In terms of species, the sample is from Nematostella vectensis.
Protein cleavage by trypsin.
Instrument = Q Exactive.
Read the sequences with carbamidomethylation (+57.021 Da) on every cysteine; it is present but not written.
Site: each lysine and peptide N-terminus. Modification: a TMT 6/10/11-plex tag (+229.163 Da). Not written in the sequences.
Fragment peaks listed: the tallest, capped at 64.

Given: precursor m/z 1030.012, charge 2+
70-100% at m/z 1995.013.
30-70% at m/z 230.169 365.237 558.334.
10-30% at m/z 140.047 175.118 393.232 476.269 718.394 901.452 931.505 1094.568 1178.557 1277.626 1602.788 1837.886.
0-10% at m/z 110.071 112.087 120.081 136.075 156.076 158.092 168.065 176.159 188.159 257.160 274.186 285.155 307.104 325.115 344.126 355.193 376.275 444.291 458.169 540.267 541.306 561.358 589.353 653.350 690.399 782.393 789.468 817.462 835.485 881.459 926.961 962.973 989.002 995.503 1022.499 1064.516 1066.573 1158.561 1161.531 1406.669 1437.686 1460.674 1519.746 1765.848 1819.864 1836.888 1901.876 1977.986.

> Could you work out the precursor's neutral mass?
The neutral mass is 2058.009 Da, from (m/z − 1.00728) × 2.

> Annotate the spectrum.
175.118: y1 +R
274.186: y2 +V
444.291: y4 +GI
558.334: y5 +N
901.452: y8 +PMD
1064.516: y9 +Y
1178.557: y10 +N
1277.626: y11 +V
1406.669: y12 +E
1519.746: y13 +L
393.232: b1 +Y
540.267: b2 +M[+15.9949]
653.350: b3 +L
782.393: b4 +E
881.459: b5 +V
995.503: b6 +N
1158.561: b7 +Y
158.092: y1-NH3
257.160: y2-NH3
541.306: y5-NH3
1161.531: y10-NH3
1602.788: y14-CH4SO
476.269: b2-CH4SO
589.353: b3-CH4SO
718.394: b4-CH4SO
817.462: b5-CH4SO
931.505: b6-CH4SO
1094.568: b7-CH4SO
1437.686: b10-CH4SO
365.237: a1
285.155: internal NGI
344.126: internal PMD
458.169: internal PMDN
112.087: imm R-NH3
136.075: imm Y
230.169: cleaved tag

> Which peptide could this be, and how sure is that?
* YM[+15.9949]LEVNYPMDNGIVR | confident

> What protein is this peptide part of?
Uncharacterized protein (NEMVEDRAFT_v1g186733, A7S7W1), residues 66 to 80.

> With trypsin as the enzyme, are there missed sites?
No, none.

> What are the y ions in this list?
y1, y2, y4, y5, y8, y9, y10, y11, y12 and y13.